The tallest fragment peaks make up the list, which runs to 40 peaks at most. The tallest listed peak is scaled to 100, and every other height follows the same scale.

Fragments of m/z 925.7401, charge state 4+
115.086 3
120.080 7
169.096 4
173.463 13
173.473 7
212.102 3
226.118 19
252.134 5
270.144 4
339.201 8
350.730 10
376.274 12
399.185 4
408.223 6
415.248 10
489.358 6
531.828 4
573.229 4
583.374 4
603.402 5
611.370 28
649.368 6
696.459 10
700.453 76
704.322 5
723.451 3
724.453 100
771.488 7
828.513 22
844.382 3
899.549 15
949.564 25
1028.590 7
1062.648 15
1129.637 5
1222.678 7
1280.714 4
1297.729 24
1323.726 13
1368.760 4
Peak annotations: 376.274 = y1 +K(tmt), 489.358 = y2 +I, 603.402 = y3 +N, 700.453 = y4 +P, 350.730 = y4^2+, 771.488 = y5 +A, 828.513 = y6 +G, 899.549 = y7 +A, 1028.590 = y8 +E, 1129.637 = y9 +T, 1297.729 = y11 +PA, 649.368 = y11^2+, 1368.760 = y12 +A, 415.248 = b2 +(tmt)-NA, 611.370 = b4 +PV, 724.453 = b5 +L, 949.564 = b7 +PQ, 1062.648 = b8 +I, 1222.678 = b9 +C(cam), 1323.726 = b10 +T, 583.374 = a4, 696.459 = a5, 169.096 = internal AP, 212.102 = internal PN, 226.118 = internal PQ, 252.134 = internal PAT-H2O, 270.144 = internal PAT, 339.201 = internal LPQ, 399.185 = internal PATE, 120.080 = imm. F
Match: (tmt)-NAPVLPQIC(cam)TPSDGSFIGTFAPATEAGAPNIK(tmt)
Posterior probability: 0.99
Modified residues: a TMT 6/10/11-plex tag on the N-terminus, carbamidomethylation on C9 and a TMT 6/10/11-plex tag on K32
Monoisotopic mass: 3698.9384 Da
Precursor error: -1.9 ppm
Share of listed intensity explained: 90%
Cleavages seen: 18 of 31
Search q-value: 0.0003
Source protein: Glucoamylase (CTHT_0020730, G0S3E5)
Species: Chaetomium thermophilum

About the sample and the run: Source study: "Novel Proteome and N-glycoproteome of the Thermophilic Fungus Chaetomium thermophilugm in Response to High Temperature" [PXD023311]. Source species: Thermochaetoides thermophila. Enzymatic digestion was performed using trypsin. Peptides were fragmented with HCD and the spectra were recorded on Q Exactive Plus.